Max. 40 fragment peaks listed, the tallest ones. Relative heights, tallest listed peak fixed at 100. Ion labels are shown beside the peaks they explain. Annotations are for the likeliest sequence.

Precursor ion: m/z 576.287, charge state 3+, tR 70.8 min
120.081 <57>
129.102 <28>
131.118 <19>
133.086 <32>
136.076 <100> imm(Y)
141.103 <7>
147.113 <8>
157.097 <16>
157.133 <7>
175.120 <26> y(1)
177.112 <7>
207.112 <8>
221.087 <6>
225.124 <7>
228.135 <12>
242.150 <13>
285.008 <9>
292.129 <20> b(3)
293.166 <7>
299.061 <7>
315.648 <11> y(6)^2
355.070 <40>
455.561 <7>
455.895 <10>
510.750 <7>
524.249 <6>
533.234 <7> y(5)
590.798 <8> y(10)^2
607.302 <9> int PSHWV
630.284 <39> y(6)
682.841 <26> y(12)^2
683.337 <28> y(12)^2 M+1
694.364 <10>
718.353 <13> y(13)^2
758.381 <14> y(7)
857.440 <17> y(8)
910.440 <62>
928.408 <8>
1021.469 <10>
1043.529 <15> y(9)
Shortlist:
* AGYAPSHWVKPGEGDR	0.90
Modifications: none
Molecular formula: C77H111N23O23
Monoisotopic mass: 1725.8223 Da
Precursor neutral mass: 1725.839 Da
Order not fixed by the main ion series: A1-Y3, P5-S6, G12-D15

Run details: Biological source: Olea europaea subsp. europaea. Recorded for this sample: strain: cultivar Galega vulgar, embryogenic line; material: conditioned culture medium (secretome). Protease: trypsin. Acquired on Orbitrap Exploris 240.